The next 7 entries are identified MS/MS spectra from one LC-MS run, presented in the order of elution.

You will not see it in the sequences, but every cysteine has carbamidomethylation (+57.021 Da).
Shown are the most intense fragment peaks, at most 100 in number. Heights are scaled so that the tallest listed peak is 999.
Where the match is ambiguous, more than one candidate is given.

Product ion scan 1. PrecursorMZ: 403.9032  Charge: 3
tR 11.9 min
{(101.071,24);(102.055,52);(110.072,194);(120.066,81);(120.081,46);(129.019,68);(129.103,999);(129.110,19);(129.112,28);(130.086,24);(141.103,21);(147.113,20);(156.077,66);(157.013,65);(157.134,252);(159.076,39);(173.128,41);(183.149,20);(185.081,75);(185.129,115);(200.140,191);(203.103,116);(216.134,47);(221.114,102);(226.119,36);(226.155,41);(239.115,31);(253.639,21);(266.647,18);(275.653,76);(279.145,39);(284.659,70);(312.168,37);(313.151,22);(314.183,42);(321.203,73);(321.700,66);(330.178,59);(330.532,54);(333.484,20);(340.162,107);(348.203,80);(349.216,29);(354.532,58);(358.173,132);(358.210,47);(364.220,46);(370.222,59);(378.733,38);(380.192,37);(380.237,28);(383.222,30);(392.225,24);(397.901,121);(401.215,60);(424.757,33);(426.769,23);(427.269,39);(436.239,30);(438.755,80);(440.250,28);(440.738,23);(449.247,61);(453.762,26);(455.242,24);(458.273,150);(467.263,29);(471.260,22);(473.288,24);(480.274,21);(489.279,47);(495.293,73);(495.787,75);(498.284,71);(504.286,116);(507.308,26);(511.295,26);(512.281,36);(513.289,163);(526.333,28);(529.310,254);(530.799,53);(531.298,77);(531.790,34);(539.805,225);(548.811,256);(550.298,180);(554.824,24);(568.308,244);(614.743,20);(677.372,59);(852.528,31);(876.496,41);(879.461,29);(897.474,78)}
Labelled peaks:
y1+ +T 120.07
y2+ +T 221.11
y3+ +H 358.17
y4+ +I 471.26
y5+ +P 568.31
y5++ 284.66
y7++ +SK 392.23
y8+ +N 897.47
y8++ 449.25
y9++ +K 513.29
y10++ +A 548.81
b2+ +LA 185.13
b4+ +KN 427.27
b6++ +SK 321.70
b7++ +P 370.22
b8+ +I 852.53
b8++ 426.77
b9++ +H 495.29
y1-H2O+ 102.06
y2-H2O+ 203.10
y3-H2O+ 340.16
y5-H2O+ 550.30
y5-H2O++ 275.65
y7-H2O++ 383.22
y8-H2O+ 879.46
y8-NH3++ 440.74
y9-H2O++ 504.29
y10-H2O++ 539.81
a2+ 157.13
parent-H2O+++ 397.90
int(AK) 200.14
int(SK) 216.13
int(KP) 226.16
int(HT) 239.12
int(KNS-H2O) 312.17
int(AKN) 314.18
int(KNS) 330.18
int(PIH) 348.20
int(AKNS) 401.22
int(KNSK) 458.27
imm H 110.07
First choice: LAKNSKPIHTT
Confidence in the match: 99%
Chemical formula: C53H92N16O16 | Precursor neutral mass: 1208.688 Da

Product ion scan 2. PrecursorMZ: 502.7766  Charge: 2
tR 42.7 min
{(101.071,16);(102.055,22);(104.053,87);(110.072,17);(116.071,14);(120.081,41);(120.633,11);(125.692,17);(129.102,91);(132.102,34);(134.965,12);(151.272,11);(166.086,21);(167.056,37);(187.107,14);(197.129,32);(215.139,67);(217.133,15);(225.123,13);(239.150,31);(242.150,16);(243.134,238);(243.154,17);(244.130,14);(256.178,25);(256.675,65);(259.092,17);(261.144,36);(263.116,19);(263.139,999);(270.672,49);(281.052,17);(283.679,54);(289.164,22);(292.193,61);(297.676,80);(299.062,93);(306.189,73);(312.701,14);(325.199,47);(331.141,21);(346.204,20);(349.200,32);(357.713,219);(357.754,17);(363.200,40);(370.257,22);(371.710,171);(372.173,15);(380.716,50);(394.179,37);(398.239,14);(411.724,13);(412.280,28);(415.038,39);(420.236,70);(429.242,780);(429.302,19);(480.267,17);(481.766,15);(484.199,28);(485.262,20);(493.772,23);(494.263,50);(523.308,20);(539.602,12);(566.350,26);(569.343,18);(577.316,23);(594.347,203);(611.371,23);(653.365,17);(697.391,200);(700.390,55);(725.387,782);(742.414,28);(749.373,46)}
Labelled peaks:
y1+ +F 166.09
y2+ +P 263.14
y3+ +M 394.18
y6+ +RQA 749.37
b2+ +VR 256.18
b3+ +R 412.28
b4++ +Q 270.67
b5+ +A 611.37
b5++ 306.19
b6+ +M 742.41
b6++ 371.71
b7++ +P 420.24
b2-NH3+ 239.15
b4-NH3+ 523.31
b5-NH3+ 594.35
b5-NH3++ 297.68
b6-NH3+ 725.39
b6-NH3++ 363.20
b7-NH3++ 411.72
parent-H2O++ 493.77
parent-NH3++ 494.26
int(QAM) 331.14
imm Q 101.07
imm M 104.05
imm F 120.08
First choice: VRRQAMPF
Confidence in the match: 99%
Chemical formula: C44H73N15O10S | Precursor neutral mass: 1003.539 Da

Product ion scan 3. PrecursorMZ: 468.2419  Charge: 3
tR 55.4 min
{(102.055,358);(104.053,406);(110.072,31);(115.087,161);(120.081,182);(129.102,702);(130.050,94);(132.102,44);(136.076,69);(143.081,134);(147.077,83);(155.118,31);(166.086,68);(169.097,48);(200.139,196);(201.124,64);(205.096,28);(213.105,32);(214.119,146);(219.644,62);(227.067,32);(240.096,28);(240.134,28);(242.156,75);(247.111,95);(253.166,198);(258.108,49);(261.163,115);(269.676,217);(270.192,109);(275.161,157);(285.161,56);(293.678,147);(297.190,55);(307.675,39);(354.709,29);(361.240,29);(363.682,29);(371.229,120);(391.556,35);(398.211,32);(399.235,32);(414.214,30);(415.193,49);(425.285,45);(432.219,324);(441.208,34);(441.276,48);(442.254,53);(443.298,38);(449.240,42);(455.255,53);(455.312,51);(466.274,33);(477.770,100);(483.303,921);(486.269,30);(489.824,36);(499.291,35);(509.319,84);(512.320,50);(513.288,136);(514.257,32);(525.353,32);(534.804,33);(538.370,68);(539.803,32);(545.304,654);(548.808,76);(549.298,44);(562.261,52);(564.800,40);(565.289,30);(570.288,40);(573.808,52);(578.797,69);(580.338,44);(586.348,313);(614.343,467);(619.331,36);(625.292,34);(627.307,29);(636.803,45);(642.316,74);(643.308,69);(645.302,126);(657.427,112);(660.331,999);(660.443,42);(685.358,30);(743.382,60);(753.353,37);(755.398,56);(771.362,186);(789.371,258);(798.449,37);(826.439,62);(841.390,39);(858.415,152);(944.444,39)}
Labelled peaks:
y1+ +Q 147.08
y3+ +RE 432.22
y4+ +L 545.30
y5+ +D 660.33
y6+ +E 789.37
b2+ +IR 270.19
b4+ +VN 483.30
b4++ 242.16
b5+ +M 614.34
b5++ 307.68
b6+ +E 743.38
b7+ +D 858.42
y1-NH3+ 130.05
y2-H2O+ 258.11
y3-NH3+ 415.19
y5-H2O+ 642.32
y5-NH3+ 643.31
y6-H2O+ 771.36
y10-NH3++ 636.80
b2-NH3+ 253.17
b4-NH3+ 466.27
b6-NH3++ 363.68
b7-NH3+ 841.39
a4+ 455.31
a5+ 586.35
int(VN) 214.12
int(LRE) 399.24
imm E 102.06
imm M 104.05
First choice: IRVNMEDLREQ
Confidence in the match: 99%
Chemical formula: C57H99N19O20S | Precursor neutral mass: 1401.704 Da

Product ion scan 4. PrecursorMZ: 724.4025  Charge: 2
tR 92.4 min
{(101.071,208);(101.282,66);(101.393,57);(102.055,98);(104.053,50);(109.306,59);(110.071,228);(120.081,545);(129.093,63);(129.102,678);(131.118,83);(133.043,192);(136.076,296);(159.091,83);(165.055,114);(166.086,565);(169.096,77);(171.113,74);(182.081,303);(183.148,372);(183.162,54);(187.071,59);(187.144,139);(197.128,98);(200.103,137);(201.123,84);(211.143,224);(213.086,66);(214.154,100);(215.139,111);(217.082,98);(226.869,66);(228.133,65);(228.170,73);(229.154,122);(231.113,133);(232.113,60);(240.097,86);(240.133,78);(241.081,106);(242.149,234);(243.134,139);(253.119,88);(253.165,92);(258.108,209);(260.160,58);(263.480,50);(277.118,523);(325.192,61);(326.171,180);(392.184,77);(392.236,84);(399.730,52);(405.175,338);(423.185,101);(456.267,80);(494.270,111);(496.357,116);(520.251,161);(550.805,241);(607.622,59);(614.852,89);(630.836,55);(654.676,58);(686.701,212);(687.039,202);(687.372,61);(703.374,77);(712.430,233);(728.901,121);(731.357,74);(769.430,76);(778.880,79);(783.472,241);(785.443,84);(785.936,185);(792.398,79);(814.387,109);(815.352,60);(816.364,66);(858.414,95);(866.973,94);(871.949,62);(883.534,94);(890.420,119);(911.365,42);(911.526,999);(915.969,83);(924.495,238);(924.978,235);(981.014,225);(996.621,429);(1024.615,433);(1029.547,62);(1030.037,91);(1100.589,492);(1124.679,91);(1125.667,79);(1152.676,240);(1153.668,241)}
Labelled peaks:
y1+ +F 166.09
y3+ +QE 423.19
b4+ 496.36
b6+ +SE 712.43
b7+ +A 783.47
b7++ 392.24
b8+ +Q 911.53
b8++ 456.27
b9+ +I 1024.62
b10+ +Q 1152.68
y2-H2O+ 277.12
y3-H2O+ 405.18
b2-NH3+ 253.17
a8+ 883.53
a9+ 996.62
a10+ 1124.68
imm Q 101.07
imm E 102.06
imm F 120.08
First choice: LRLISEAQIQEF selected as M+1
Confidence in the match: 99%
Chemical formula: C65H107N17O20 | Precursor neutral mass: 1446.790 Da (M+1 peak)

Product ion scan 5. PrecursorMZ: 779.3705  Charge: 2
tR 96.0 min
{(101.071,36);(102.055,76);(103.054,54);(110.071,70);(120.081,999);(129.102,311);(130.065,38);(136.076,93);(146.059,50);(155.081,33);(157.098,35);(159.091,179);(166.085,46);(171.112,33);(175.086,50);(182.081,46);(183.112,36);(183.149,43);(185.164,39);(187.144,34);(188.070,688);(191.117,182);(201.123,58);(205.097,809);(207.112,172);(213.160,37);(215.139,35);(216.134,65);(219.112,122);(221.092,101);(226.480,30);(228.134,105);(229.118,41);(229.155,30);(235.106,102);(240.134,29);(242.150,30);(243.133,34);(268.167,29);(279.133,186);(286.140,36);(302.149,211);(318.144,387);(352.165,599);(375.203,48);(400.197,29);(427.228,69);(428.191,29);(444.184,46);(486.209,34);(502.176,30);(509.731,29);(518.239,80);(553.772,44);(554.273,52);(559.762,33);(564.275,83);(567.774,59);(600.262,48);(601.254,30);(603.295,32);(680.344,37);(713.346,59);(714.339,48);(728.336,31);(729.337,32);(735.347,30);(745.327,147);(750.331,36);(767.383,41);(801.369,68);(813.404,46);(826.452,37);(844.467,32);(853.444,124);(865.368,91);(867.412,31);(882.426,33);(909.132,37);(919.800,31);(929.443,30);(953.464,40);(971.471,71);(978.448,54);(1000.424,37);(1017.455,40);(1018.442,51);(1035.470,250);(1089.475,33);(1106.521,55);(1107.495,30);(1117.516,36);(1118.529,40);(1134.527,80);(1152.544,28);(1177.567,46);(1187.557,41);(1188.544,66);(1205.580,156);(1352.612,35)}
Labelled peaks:
y1+ +W 205.10
y2+ +F 352.17
y10+ 1107.50
y13++ +FSK 735.35
b2+ +SF 235.11
b5+ +SKN 564.28
b7+ +GE 750.33
b8+ +D 865.37
b9+ +L 978.45
b10+ +G 1035.47
b10++ 518.24
b11+ +V 1134.53
b11++ 567.77
b12+ +A 1205.58
b12++ 603.30
b10-H2O+ 1017.46
b10-NH3+ 1018.44
b10-NH3++ 509.73
b11-NH3+ 1117.52
b12-H2O+ 1187.56
b12-NH3+ 1188.54
a2+ 207.11
int(GV-CO) 129.10
int(GV) 157.10
int(LG) 171.11
int(AF-CO) 191.12
int(DL-CO) 201.12
int(SK) 216.13
int(AF) 219.11
int(GVA) 228.13
int(DL) 229.12
int(DLG) 286.14
int(GVAF) 375.20
imm E 102.06
imm F 120.08
imm W 159.09
b11-NH3+ isotope 1118.53
First choice: SFSKNGEDLGVAFW selected as M+1
Confidence in the match: 99%
Chemical formula: C72H101N17O22 | Precursor neutral mass: 1556.726 Da (M+1 peak)

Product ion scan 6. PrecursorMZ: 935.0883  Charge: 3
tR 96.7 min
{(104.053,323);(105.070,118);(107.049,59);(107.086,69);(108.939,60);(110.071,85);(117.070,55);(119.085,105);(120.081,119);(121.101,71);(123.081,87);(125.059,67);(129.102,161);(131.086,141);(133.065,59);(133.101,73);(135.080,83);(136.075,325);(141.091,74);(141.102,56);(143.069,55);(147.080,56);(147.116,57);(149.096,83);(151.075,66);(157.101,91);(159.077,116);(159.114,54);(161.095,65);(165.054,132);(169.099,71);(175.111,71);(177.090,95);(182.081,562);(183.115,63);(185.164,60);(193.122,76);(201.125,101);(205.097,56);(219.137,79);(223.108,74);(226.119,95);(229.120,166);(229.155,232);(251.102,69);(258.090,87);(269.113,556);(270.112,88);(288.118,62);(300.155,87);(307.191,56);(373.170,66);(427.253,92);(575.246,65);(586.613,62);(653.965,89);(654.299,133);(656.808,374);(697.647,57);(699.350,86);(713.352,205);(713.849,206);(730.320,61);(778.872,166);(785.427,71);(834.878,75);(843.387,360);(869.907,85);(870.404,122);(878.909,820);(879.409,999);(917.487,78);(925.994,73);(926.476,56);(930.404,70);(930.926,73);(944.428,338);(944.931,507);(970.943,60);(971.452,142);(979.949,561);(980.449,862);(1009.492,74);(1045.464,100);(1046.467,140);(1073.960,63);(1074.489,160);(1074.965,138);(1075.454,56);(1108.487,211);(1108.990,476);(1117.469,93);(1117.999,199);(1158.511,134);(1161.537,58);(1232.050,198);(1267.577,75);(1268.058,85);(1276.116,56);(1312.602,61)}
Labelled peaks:
y1+ +Y 182.08
y2+ +S 269.11
b7+ 785.43
b9+ +SH 1009.49
b12+ +STD 1312.60
b12++ 656.81
b13++ +L 713.35
b14++ +M 778.87
b15++ +E 843.39
b16++ +A 878.91
b17++ +M 944.43
b18++ +A 979.95
b19++ +M 1045.46
y2-H2O+ 251.10
b15-NH3++ 834.88
b16-H2O++ 869.91
b16-NH3++ 870.40
b18-H2O++ 970.94
b18-NH3++ 971.45
b21-H2O++ 1108.49
b21-NH3++ 1108.99
b22-NH3++ 1158.51
int(AS) 159.08
int(DL) 229.12
int(EAS) 288.12
int(VEA) 300.16
int(GSVE) 373.17
imm M 104.05
imm H 110.07
imm Y 136.08
b13++ isotope 713.85
b16++ isotope 879.41
b17++ isotope 944.93
b18++ isotope 980.45
First choice: EELVRASSHSTDLMEAMAMGSVEASY selected as M+2
Confidence in the match: 90%
Chemical formula: C115H185N31O44S3 | Precursor neutral mass: 2802.243 Da (M+2 peak)

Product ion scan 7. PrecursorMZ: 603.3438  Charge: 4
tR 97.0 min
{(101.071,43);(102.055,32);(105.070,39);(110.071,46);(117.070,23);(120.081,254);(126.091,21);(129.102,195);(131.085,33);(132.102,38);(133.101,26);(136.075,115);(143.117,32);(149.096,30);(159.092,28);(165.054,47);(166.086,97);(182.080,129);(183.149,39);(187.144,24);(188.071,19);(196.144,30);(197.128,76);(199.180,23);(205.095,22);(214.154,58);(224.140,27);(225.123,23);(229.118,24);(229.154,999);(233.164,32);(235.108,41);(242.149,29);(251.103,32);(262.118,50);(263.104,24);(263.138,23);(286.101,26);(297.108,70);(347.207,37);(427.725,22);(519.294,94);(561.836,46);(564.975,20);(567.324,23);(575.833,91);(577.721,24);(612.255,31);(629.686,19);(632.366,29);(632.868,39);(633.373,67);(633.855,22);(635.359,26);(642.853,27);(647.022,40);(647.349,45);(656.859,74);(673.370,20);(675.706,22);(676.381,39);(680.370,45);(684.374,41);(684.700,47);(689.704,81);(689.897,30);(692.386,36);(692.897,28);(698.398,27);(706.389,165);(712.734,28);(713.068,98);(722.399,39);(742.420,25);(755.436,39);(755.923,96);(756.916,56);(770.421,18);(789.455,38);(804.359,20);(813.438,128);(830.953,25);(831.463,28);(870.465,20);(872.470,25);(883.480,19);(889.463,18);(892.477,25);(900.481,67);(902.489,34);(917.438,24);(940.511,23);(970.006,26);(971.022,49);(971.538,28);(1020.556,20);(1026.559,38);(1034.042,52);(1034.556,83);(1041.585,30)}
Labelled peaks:
y1+ +L 132.10
y2+ +P 229.15
y6+ 755.44
b10++ 519.29
b11++ +L 575.83
b13++ +LD 689.90
b17+++ 647.02
b18++ +Q 1034.04
b18+++ 689.70
y13-NH3++ 770.42
b10-NH3+ 1020.56
b11-NH3++ 567.32
imm Q 101.07
imm E 102.06
imm F 120.08
First choice: ATKANRIPANLLDQFERQLPL selected as M+2
Confidence in the match: 90%
Chemical formula: C107H178N32O31 | Precursor neutral mass: 2409.346 Da (M+2 peak)

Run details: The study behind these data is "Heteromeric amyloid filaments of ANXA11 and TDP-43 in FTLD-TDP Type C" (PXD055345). The sample comes from Homo sapiens. Conditions of this sample: material: prefrontal cortex, sarkosyl-insoluble filament extract; clinical group: FTLD-TDP type C; extract: sarkosyl-insoluble, chymotrypsin digest; fraction: 5. Protein cleavage by chymotrypsin. The measurements used Q Exactive Plus as the mass spectrometer and HCD for fragmentation.